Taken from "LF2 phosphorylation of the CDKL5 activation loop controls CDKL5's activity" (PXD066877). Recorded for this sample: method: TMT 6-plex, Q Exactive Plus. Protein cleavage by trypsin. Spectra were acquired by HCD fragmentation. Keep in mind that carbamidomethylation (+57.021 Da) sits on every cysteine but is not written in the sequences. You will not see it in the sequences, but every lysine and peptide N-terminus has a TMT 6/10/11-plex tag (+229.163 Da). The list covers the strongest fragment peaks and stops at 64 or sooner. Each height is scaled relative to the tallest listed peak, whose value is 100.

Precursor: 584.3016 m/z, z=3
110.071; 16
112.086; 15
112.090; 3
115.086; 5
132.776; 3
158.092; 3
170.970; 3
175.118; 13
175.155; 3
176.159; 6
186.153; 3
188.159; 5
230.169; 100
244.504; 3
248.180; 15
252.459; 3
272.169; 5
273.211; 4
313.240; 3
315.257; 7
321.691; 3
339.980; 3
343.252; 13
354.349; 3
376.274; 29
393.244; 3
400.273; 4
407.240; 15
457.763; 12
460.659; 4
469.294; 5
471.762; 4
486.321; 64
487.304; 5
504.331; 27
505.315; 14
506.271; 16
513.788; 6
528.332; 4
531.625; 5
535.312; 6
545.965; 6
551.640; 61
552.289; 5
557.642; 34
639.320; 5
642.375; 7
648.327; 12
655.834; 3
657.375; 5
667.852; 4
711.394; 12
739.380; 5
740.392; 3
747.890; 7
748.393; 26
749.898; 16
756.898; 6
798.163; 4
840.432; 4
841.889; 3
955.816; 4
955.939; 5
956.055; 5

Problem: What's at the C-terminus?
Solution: Lysine, written K.

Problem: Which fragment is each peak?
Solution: imm. H = 110.071, imm. R-NH3 = 112.086, cleaved tag = 230.169, a1 = 315.257, y3^2 = 321.691, b1 = 343.252, y1 = 376.274, b5^2 = 407.240, b6^2 = 471.762, y2-H2O = 487.304, y2 = 505.315, b7-H3PO4^2 = 506.271, b3 = 528.332, parent-H3PO4^3 = 551.640, b9-H3PO4^2 = 639.320, y3 = 642.375, y9-H3PO4^2 = 655.834, b4 = 657.375, y4-H3PO4 = 711.394, y5-H3PO4 = 840.432

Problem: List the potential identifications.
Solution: LNAERES[Phospho]HEK (confidence 99%)

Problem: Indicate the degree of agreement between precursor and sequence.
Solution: +0.7 ppm, based on a calculated m/z of 584.3012.

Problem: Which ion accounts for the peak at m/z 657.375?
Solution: The peak at m/z 657.375 is assigned to b4, which represents the first 4 residues (LNAE), charge 1+.

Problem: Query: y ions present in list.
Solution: y1, y2 and y3.

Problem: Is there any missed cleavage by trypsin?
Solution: Uncut after R5; total 1.